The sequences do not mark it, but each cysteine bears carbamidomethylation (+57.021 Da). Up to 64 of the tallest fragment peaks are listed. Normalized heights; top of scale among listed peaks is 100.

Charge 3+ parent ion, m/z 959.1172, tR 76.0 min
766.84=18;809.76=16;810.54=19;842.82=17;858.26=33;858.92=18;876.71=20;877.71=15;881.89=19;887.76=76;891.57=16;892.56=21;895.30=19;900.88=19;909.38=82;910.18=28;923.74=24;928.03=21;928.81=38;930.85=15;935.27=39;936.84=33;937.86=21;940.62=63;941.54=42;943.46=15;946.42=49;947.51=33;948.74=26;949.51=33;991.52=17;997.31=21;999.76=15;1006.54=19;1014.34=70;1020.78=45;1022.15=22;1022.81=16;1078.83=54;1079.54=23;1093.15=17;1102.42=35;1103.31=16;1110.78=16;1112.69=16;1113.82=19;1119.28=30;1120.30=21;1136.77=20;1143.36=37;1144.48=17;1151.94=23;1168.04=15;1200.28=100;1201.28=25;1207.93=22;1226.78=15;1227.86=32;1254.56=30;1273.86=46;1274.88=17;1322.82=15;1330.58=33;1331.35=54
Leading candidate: TLNFNEEGDAEEAMVDNWRPAQPLK selected as M+1
Probability: 60%
Other candidates: TLNFNEEGDAEEAMVDNWRPAQ[+0.9840]PLK [10%]; TLNFNEEGDAEEAMVDN[+0.9840]WRPAQPLK [10%]
Protein: Carbonic anhydrase 2 (Ca2, P00920)
Residues: 227-251
Taxon: Mus musculus
Precursor neutral mass: 2874.330 Da (M+1 peak)
Labelled peaks (top candidate): 887.76 -> y23+++, 892.56 -> y15++, 928.03 -> y16++, 940.62 -> b17++, 1014.34 -> y18++, 1078.83 -> y19++, 1143.36 -> y20++, 1200.28 -> y21++, 1273.86 -> y22++, 1330.58 -> y23++

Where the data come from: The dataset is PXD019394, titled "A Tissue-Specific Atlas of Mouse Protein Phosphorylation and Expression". Sample: Mus musculus. Peptides were generated by digestion with trypsin. Spectra were recorded on LTQ Orbitrap using CID fragmentation. Fragment m/z values are accurate only to about 0.5.